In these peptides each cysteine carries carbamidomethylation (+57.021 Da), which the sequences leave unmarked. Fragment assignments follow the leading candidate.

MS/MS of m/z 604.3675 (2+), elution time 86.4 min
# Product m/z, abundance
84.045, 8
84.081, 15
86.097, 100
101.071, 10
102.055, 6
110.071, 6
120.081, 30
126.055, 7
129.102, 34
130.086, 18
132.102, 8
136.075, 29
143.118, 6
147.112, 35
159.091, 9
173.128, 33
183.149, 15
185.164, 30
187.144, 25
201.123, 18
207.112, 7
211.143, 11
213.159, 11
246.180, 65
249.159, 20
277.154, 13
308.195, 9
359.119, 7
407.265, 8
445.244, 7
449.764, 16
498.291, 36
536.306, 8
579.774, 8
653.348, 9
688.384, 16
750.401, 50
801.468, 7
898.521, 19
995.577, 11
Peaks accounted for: 84.045 [imm. E-H2O], 84.081 [imm. K-NH3], 86.097 [imm. L/I], 102.055 [imm. E], 129.102 [y1-H2O], 130.086 [y1-NH3], 147.112 [y1], 183.149 [PI-CO internal], 185.164 [a2], 211.143 [PI internal], 213.159 [b2], 246.180 [y2], 308.195 [PPI internal], 407.265 [b4], 449.764 [y8^2], 498.291 [y9^2], 536.306 [PPIVE internal], 653.348 [PIVEVD internal], 688.384 [y6], 801.468 [y7], 898.521 [y8], 995.577 [y9]
Candidate peptides:
* LVPPIVEVDVK: 0.99
Modified residues: none; Elemental formula: C57H98N12O16; Monoisotopic mass: 1206.7224 Da; Precursor mass error: -1.6 ppm; Backbone bonds with an ion: 6 of 10; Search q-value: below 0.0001; Taxon: Danio rerio; Precursor neutral mass: 1206.720 Da

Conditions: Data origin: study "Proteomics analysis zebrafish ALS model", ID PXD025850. The sample is from Danio rerio. Conditions of this sample: material: whole larvae; time: 6 days post fertilization. Digest: trypsin. The instrument used was Q Exactive.